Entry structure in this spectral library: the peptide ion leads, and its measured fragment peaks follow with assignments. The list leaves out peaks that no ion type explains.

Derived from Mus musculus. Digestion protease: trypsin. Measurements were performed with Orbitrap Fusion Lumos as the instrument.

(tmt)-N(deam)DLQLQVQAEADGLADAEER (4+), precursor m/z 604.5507
101.071; 6 Q immonium / 102.055; 5 E immonium / 159.076; 5 internal-AD-CO / 173.092; 5 internal-AE-CO / 175.119; 15 y1+ / 183.076; 6 internal-AE-H2O / 187.071; 7 internal-AD / 200.139; 4 internal-QV-CO
201.087; 11 internal-AE / 228.134; 12 internal-QV / 230.170; 6 intact tag / 242.150; 15 internal-LQ / 286.140; 4 internal-DGL / 287.134; 4 y2-NH3+ / 299.171; 4 internal-VQA / 304.161; 20 y2+
316.113; 3 internal-EAD / 329.145; 4 internal-QAE / 345.197; 10 b1+ / 356.193; 3 internal-QVQ / 387.151; 4 internal-AEAD / 433.204; 11 y3+ / 460.224; 26 b2+ / 504.241; 48 y4+
545.313; 4 a3+ / 573.307; 32 b3+ / 602.242; 4 y5-NH3+ / 619.267; 58 y5+ / 673.371; 7 a4+ / 684.344; 4 b4-NH3+ / 690.305; 70 y6+ / 701.366; 100 b4+
786.454; 5 a5+ / 803.385; 4 y7+ / 814.449; 31 b5+ / 860.409; 17 y8+ / 942.507; 43 b6+ / 975.436; 12 y9+ / 1041.576; 22 b7+ / 1046.472; 8 y10+
1169.633; 7 b8+ / 1175.510; 4 y11+ / 1246.552; 4 y12+
Match probability: 0.99

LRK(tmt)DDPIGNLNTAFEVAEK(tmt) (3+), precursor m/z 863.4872
120.081; 20 F immonium / 230.170; 79 intact tag / 277.118; 10 internal-FE / 371.742; 23 b4++ / 376.276; 53 y1+ / 429.256; 100 b5++ / 505.319; 33 y2+ / 576.356; 51 y3+
619.857; 20 b9++ / 620.358; 22 b9++ isotope / 675.424; 31 y4+ / 733.420; 14 b11++ / 733.922; 22 b11++ isotope / 742.479; 13 b4+ / 783.945; 12 b12++ / 784.445; 18 b12++ isotope
804.467; 33 y5+ / 819.465; 16 b13++ / 819.964; 22 b13++ isotope / 840.481; 11 b5-NH3+ / 857.505; 46 b5+ / 857.818; 10 precursor-NH3+++ / 892.997; 9 b14++ / 951.535; 34 y6+
957.520; 11 b15++ / 1022.572; 19 y7+ / 1123.620; 12 y8+ / 1237.662; 10 y9+
Match probability: 0.99

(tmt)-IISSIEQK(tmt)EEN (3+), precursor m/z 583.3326
102.055; 17 E immonium / 133.061; 24 y1+ / 230.170; 53 intact tag / 231.097; 5 internal-EE-CO / 240.098; 9 internal-EQ-H2O / 241.082; 14 internal-EE-H2O / 244.093; 9 y2-H2O+ / 258.109; 5 internal-EQ
259.092; 14 internal-EE / 315.259; 8 a1+ / 343.254; 21 b1+ / 456.338; 15 b2+ / 469.297; 6 internal-K(tmt)E-H2O / 486.324; 10 internal-QK(tmt) / 487.307; 12 internal-K(tmt)E / 525.359; 11 b3-H2O+
543.370; 24 b3+ / 597.355; 5 internal-EQK(tmt)-H2O / 602.407; 10 a4+ / 612.391; 51 b4-H2O+ / 615.366; 15 internal-EQK(tmt) / 630.402; 100 b4+ / 679.426; 29 b8++ / 715.491; 8 a5+
725.475; 15 b5-H2O+ / 743.486; 34 b5+ / 743.947; 22 b9++ / 744.407; 11 internal-EQK(tmt)E / 748.403; 19 y4+ / 808.469; 13 b10++ / 858.451; 7 y5-H2O+ / 859.436; 10 y5-NH3+
872.528; 19 b6+ / 876.461; 15 y5+ / 987.492; 7 y6-H2O+ / 988.478; 5 y6-NH3+ / 1005.503; 15 y6+
Match probability: 0.99

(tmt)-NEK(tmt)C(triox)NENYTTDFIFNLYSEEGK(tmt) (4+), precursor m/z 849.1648
120.081; 68 F immonium / 136.076; 28 Y immonium / 189.087; 5 internal-TD-CO / 217.082; 8 internal-TD / 230.170; 26 intact tag / 262.118; 18 internal-FN / 318.129; 6 internal-TTD / 344.213; 19 b1+
364.150; 5 internal-TDF / 375.202; 10 internal-IFN / 376.275; 24 y1+ / 415.760; 59 b3++ / 433.297; 100 y2+ / 473.255; 22 b2+ / 491.257; 8 b4++ / 544.329; 6 y3-H2O+
548.278; 20 b5++ / 562.339; 62 y3+ / 612.799; 24 b6++ / 661.310; 12 b7-NH3++ / 669.821; 19 b7++ / 673.373; 8 y4-H2O+ / 691.382; 37 y4+ / 742.348; 5 b8-H2O++
742.842; 14 b8-NH3++ / 751.353; 31 b8++ / 751.854; 38 b8++ isotope / 760.403; 10 y5-H2O+ / 778.414; 99 y5+ / 792.872; 8 b9-H2O++ / 793.369; 12 b9-NH3++ / 801.877; 5 b9++
830.512; 17 b3+ / 900.907; 8 b11-H2O++ / 901.404; 23 b11-NH3++ / 909.913; 11 b11++ / 923.466; 8 y6-H2O+ / 941.476; 61 y6+ / 974.939; 7 b12-NH3++ / 981.507; 7 b4+
1054.559; 8 y7+ / 1095.548; 15 b5+ / 1224.590; 12 b6+ / 1338.634; 8 b7+
Match probability: 0.90